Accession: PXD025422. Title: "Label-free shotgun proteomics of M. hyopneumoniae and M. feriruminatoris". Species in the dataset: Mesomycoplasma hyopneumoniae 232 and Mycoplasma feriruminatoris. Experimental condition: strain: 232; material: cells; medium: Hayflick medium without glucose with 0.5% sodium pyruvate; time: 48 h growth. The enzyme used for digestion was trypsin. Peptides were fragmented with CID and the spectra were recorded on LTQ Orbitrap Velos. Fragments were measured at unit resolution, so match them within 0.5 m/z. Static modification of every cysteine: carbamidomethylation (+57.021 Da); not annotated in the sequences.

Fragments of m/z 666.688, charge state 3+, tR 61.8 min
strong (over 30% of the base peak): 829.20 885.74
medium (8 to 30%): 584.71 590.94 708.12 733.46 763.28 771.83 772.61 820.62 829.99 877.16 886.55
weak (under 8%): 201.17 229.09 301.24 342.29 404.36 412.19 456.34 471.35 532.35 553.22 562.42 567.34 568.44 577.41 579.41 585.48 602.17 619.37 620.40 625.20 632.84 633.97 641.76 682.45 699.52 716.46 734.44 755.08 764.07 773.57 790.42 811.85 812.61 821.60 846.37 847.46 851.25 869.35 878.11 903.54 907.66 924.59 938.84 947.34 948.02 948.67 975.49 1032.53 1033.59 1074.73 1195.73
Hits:
1. DLLNQDPKVELNSQSVAK (99%)
Elemental formula: C85H144N24O31 | Monoisotopic mass: 1997.0429 Da | Share of listed intensity explained: 53% | Bonds covered: 10 of 17 | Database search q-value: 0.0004 | Source protein: Small ribosomal subunit protein uS5 (rpsE, Q601J7) | Residues: 10-27 | Residues whose order the peaks leave open: D1-L2, D6-K8, E10-L11, S15-K18
Marked peaks: 229.09 b2, 342.29 b3, 404.36 y4, 456.34 b4, 532.35 y5, 567.34 b5-NH3, 590.94 y16+++, 619.37 y6, 708.12 y13++, 716.46 y7-NH3, 733.46 y7, 734.44 y7 13C, 763.28 y14-H2O++ or y14-NH3++, 771.83 y14++, 829.20 y15++, 885.74 y16++, 924.59 b8, 975.49 y9, 1074.73 y10